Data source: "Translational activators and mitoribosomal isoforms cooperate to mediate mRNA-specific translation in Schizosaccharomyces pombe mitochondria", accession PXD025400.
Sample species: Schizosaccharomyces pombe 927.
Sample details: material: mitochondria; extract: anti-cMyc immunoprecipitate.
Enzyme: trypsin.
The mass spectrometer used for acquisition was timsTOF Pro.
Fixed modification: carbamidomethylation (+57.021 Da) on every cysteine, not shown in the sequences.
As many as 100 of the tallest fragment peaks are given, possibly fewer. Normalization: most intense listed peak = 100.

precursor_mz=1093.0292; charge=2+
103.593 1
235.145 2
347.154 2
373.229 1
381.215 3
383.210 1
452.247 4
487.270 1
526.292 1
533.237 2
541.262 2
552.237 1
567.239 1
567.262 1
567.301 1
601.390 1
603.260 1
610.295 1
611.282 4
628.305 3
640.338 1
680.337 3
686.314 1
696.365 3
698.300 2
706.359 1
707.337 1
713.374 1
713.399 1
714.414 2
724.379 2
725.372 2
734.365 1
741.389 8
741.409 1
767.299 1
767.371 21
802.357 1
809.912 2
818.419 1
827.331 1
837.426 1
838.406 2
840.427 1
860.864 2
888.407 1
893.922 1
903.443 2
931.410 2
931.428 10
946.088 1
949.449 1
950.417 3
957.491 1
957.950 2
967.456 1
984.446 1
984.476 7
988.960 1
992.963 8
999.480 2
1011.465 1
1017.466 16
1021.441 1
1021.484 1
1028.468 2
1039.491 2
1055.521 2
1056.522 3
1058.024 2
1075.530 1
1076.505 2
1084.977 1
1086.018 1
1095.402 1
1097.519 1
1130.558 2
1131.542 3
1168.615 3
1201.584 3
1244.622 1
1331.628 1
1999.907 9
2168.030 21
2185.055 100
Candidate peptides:
1) ALSQNNLNEALSYSNNAFSK 90%
Mods: none; Molecular formula: C93H145N27O34; Mass error: -0.4 ppm; Share of listed intensity explained: 56%; Backbone bonds with an ion: 9 of 19; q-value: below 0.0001; Measured neutral mass: 2184.044 Da; Order not fixed by the main ion series: A1-N6, N8-E9, S12-Y13, F18-K20
Ion assignments: {"y_3": 381.22, "y_4": 452.25, "y_6": 680.34, "y_7": 767.37, "y_9": 1017.47, "y_10": 1130.56, "y_11": 1201.58, "b_6": 628.31, "b_7": 741.39, "b_9": 984.48, "b_10": 1055.52, "b_6-18": 610.30, "b_6-17": 611.28, "b_8-18": 837.43, "b_8-17": 838.41, "b_9-17": 967.46, "a_7": 713.40, "precursor": 2185.06}